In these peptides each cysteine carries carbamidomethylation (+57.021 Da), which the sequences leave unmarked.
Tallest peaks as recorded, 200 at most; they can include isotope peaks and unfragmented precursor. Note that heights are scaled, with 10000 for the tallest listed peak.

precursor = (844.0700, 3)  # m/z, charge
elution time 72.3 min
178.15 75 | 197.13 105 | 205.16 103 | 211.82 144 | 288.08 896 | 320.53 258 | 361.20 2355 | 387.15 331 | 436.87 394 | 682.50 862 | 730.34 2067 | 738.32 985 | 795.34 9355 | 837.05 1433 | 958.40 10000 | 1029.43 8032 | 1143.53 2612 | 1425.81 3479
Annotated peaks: 361.20 is y2 | 738.32 is y5 | 795.34 is y6 | 958.40 is y7 | 1029.43 is y8 | 288.08 is b3 | 387.15 is b4 | 730.34 is b7 | 197.13 is internal VP
Ranking:
1. N[Deamidated]GDVPVFPTTPYVLAYGFDDWR (confidence 85%)
Modified residues: deamidation on N1
Molecular formula: C120H164N26O35
Matched intensity: 78%
Measured neutral mass: 2529.188 Da

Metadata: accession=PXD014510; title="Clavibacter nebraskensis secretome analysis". The sample was obtained from Clavibacter nebraskensis NCPPB 2581. Secretomes of a highly aggressive and a weakly aggressive Clavibacter nebraskensis strain were compared after growth in host (corn) and non-host (tomato) xylem sap. The design crosses two strains with two xylem sap media, with biological replicates, analysed by bottom-up proteomics. The enzyme used for digestion was trypsin. The instrument was Q Exactive.